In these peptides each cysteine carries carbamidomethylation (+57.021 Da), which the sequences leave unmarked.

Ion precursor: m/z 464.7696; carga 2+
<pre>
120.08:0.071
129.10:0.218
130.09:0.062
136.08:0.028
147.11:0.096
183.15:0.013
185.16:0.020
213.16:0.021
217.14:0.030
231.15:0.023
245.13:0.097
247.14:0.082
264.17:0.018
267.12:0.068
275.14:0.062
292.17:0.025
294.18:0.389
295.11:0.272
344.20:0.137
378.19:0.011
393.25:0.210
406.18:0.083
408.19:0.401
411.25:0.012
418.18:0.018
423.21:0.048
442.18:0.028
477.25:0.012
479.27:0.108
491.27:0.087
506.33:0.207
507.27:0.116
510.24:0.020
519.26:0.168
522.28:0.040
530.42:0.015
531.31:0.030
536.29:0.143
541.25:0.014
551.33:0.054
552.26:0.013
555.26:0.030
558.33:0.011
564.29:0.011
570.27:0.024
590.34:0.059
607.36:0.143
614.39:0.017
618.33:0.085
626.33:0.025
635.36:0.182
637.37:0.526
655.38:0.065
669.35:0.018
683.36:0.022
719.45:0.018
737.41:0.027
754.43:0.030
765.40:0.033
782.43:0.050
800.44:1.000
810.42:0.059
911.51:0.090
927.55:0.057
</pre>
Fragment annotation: 120.08 (imm(F)); 129.10 (y(1)-H2O); 130.09 (y(1)-NH3); 136.08 (imm(Y)); 147.11 (y(1)); 185.16 (LV-CO internal); 213.16 (LV internal); 217.14 (ML-CO internal); 245.13 (ML internal); 247.14 (VF internal); 264.17 (a(2)); 267.12 (YM-CO internal); 275.14 (b(2)-NH3); 292.17 (b(2)); 294.18 (y(2)); 295.11 (YM internal); 344.20 (MLV internal); 393.25 (y(3)); 406.18 (b(3)-NH3); 408.19 (YML internal); 423.21 (b(3)); 491.27 (MLVF internal); 506.33 (y(4)); 507.27 (YMLV internal); 519.26 (b(4)-NH3); 536.29 (b(4)); 607.36 (a(5)); 618.33 (b(5)-NH3); 635.36 (b(5)); 637.37 (y(5)); 754.43 (a(6)); 765.40 (b(6)-NH3); 782.43 (b(6)); 800.44 (y(6))
Best match: KYMLVFK (0.99)
PTMs: none
Molecular formula: C46H73N9O9S
Theoretical neutral mass: 927.5252 Da
Error: -0.6 ppm
Bonds covered: 6 of 6
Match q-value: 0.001
Protein: Exostosin-1 (EXT1, Q16394)
Measured neutral mass: 927.525 Da
Residues the ladder does not order: none

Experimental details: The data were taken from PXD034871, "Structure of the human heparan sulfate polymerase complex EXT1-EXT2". Species of origin: Homo sapiens. Recorded for this sample: strain: FreeStyle 293-F; material: purified recombinant protein complex (EXT1-EXT2); genotype: co-expression of N-terminally truncated EXT1 and EXT2 (His-tagged, secreted); extract: in-gel trypsin digest. The proteins were cleaved with trypsin. Analysis was carried out on Q Exactive.